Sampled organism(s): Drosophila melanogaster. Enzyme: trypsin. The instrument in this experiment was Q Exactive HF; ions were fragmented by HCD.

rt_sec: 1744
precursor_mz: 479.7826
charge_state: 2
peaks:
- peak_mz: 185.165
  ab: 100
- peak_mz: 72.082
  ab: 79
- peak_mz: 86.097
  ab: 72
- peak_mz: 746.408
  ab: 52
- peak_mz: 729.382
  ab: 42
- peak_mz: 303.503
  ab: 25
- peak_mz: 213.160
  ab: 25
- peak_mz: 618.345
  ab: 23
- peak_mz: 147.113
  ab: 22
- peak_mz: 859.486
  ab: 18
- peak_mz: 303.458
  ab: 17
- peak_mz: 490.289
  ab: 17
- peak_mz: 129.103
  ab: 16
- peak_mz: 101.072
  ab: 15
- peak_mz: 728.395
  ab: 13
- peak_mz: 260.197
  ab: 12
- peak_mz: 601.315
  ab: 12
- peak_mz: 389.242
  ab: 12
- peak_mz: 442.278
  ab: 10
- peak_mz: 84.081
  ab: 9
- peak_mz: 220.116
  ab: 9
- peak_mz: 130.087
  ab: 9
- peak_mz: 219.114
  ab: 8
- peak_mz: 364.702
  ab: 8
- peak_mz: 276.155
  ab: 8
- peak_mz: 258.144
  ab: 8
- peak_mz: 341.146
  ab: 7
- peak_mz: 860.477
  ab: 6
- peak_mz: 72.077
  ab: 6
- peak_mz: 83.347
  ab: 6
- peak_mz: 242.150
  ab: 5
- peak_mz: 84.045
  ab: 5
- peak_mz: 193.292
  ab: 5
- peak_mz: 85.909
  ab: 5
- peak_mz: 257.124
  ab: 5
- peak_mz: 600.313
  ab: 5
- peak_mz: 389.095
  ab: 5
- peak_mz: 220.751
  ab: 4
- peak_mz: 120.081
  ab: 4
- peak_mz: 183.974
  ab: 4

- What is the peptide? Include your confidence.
  VLQQTLEK, 99%

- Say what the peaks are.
  m/z 72.082: immonium V
m/z 84.045: immonium E-H2O
m/z 84.081: immonium K-NH3
m/z 86.097: immonium L/I
m/z 101.072: immonium Q
m/z 129.103: y1-H2O
m/z 130.087: y1-NH3
m/z 147.113: y1
m/z 185.165: a2
m/z 213.160: b2
m/z 242.150: int(LQ)
m/z 257.124: int(QQ)
m/z 258.144: y2-H2O
m/z 276.155: y2
m/z 364.702: y6-H2O^2
m/z 389.242: y3
m/z 490.289: y4
m/z 601.315: y5-NH3
m/z 618.345: y5
m/z 728.395: y6-H2O
m/z 729.382: y6-NH3
m/z 746.408: y6
m/z 859.486: y7

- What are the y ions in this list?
  y1, y2, y3, y4, y5, y6 and y7.

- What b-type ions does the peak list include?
  b2.

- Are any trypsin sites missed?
  No, none.

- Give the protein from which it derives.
  RE13429p (CG10634, Q8IGW2), residues 356 to 363; it is shared, with other genes numbering 1.